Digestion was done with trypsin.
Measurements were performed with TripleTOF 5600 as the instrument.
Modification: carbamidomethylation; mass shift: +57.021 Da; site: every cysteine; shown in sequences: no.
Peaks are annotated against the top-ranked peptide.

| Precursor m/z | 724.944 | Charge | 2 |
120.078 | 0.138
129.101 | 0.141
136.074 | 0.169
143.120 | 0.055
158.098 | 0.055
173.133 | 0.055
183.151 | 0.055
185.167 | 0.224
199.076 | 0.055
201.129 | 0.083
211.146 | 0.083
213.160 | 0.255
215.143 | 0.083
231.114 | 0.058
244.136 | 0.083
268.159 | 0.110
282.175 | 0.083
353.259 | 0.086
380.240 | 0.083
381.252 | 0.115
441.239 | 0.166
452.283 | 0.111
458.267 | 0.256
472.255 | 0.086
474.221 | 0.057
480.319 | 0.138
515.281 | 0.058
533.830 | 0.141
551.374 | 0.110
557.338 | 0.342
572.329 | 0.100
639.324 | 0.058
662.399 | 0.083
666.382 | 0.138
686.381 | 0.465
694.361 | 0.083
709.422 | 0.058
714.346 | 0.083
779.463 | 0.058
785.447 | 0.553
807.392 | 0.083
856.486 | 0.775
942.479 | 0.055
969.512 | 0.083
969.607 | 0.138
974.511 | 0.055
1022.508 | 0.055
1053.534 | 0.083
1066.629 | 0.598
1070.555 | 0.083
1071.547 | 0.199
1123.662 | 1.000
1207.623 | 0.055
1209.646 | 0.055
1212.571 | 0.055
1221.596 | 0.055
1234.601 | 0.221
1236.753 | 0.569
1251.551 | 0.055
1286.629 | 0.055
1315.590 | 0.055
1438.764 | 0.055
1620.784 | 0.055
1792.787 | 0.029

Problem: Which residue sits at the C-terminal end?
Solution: R = arginine.

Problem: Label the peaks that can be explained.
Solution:
y_4 458.267
y_5 557.338
y_6 686.381
y_7 785.447
y_8 856.486
y_10 1066.629
y_11 1123.662
y_12 1236.753
b_2 213.160
b_5 480.319
y_2-H2O 244.136
y_4-NH3 441.239
a_2 185.167
internal LGPI 381.252

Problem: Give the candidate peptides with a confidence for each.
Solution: IVLGPIAVEVPVSR
Estimated confidence: 99%

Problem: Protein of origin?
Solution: protein-glutamine gamma-glutamyltransferase (tgm5l, A0A9Q9WD88), residues 60 to 73; the same sequence is also encoded elsewhere (other genes: 11).